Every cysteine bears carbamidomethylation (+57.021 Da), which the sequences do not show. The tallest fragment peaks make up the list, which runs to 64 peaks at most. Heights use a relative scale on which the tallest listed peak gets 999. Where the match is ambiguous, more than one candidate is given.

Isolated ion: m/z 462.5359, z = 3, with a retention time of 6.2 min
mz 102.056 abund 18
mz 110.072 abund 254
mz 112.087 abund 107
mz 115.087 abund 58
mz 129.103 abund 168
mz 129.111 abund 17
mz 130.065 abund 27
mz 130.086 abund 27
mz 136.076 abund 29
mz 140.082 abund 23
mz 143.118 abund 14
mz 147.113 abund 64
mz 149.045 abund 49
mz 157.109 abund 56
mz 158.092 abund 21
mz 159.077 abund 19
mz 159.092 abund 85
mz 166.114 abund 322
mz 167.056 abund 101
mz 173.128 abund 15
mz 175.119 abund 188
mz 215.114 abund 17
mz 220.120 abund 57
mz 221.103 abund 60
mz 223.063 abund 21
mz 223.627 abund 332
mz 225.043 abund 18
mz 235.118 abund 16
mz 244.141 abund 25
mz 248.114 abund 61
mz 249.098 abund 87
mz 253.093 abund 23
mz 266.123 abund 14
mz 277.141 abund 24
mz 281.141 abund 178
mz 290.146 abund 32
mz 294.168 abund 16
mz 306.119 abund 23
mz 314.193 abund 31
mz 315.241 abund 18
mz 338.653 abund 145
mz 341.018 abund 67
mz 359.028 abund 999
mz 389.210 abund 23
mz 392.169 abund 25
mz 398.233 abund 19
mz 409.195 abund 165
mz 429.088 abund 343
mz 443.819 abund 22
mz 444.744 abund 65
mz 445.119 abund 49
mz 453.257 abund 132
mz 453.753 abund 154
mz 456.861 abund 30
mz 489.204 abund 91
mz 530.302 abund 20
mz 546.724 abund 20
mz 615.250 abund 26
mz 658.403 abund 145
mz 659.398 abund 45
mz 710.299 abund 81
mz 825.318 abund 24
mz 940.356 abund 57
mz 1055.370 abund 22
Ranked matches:
- RHDWDDDDRR (99%)
PTMs: none | Formula: C55H80N22O21 | Theoretical neutral mass: 1384.5868 Da | Error: -0.7 ppm | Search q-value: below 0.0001 | Protein match: Lipoprotein (MXAN_6421, Q1CYH8) | Residues: 110-119 | Protein's organism: Myxococcus xanthus | Observed mass: 1384.586 Da | Residues the ladder does not order: W4-D5
Fragment matches:
imm H: 110.072
imm R-NH3: 112.087
a1: 129.111
y1-H2O: 157.109
y1-NH3: 158.092
imm W: 159.092
y2++: 166.114
y1: 175.119
y3-NH3++: 215.114
y3++: 223.627
b2-NH3: 277.141
y4++: 281.141
b2: 294.168
y2-NH3: 314.193
y5++: 338.653
b3-NH3: 392.169
b3: 409.195
prec-NH3+++: 456.861
y7++: 489.204
y8++: 546.724
y9++: 615.250
b5: 710.299
b7: 940.356

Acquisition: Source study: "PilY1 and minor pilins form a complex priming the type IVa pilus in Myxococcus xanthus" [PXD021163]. The sample analysed here came from Myxococcus xanthus DK 1622. Recorded for this sample: strain: DK1622 derivative. The protein sample was treated with trypsin for digestion. Acquisition was done on Q Exactive.